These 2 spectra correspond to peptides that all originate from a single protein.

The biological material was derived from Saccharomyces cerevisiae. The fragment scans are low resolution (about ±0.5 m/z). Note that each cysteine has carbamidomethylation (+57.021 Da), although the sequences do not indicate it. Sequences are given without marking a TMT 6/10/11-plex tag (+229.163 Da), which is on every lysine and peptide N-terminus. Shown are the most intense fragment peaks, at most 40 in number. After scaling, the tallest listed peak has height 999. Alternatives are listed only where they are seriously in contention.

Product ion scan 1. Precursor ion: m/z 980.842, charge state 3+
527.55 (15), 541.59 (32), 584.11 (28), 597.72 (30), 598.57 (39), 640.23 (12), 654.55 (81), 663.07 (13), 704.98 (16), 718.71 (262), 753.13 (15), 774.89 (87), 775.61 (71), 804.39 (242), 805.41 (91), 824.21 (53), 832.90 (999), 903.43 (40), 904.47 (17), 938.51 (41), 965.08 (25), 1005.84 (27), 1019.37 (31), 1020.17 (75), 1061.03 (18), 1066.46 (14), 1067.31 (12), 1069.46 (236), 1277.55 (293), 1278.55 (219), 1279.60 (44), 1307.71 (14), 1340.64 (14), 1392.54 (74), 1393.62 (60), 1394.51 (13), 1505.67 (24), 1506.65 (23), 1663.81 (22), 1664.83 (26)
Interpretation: NGKYCILQIDPNYVPGQMESR (99%)
Identified fragments: y7+ at 804.39 | y8+ at 903.43 | y9+ at 1066.46 | y11+ at 1277.55 | y12+ at 1392.54 | y13+ at 1505.67 | b5++ at 541.59 | b6++ at 597.72 | b7+ at 1307.71 | b7++ at 654.55 | b8++ at 718.71 | b9++ at 774.89 | b10+ at 1663.81 | b10++ at 832.90 | b12++ at 938.51 | b13++ at 1019.37 | b14++ at 1069.46 | y7+ iso1 at 805.41 | y8+ iso1 at 904.47 | y9+ iso1 at 1067.31 | y11+ iso1 at 1278.55 | y12+ iso1 at 1393.62 | y13+ iso1 at 1506.65 | b10+ iso1 at 1664.83

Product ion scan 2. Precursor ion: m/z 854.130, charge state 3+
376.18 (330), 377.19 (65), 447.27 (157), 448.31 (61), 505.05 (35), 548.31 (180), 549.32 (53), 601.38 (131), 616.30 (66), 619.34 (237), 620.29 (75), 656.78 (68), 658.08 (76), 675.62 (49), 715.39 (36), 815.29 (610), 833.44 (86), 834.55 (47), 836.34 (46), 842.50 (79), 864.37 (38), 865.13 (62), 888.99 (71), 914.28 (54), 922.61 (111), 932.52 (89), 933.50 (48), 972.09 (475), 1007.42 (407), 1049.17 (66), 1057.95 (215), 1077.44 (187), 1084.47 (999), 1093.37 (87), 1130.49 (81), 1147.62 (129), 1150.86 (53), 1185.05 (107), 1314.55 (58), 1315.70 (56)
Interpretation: M[+15.9949]SSFGDFIALSNIVDVATAK (99%)
Identified fragments: y1+ at 376.18 | y2+ at 447.27 | y3+ at 548.31 | y4+ at 619.34 | y6+ at 833.44 | y7+ at 932.52 | b1+ at 377.19 | b8+ at 1130.49 | b10+ at 1314.55 | b10++ at 658.08 | b13++ at 815.29 | b14++ at 864.37 | b17++ at 1007.42 | b18++ at 1057.95 | b19++ at 1093.37 | y4-H2O+ or b9++ at 601.38 | y2+ iso1 at 448.31 | y3+ iso1 at 549.32 | y4+ iso1 at 620.29 | y6+ iso1 at 834.55 | y7+ iso1 at 933.50 | b10+ iso1 at 1315.70

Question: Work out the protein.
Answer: Bifunctional purine biosynthesis protein ADE16 (ADE16, P54113).

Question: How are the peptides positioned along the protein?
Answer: MSSFGDFIALSNIVDVATAK (311-330), NGKYCILQIDPNYVPGQMESR (358-378).

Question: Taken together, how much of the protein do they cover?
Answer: Of the 591 residues in the protein, the peptides cover 41, or 7%.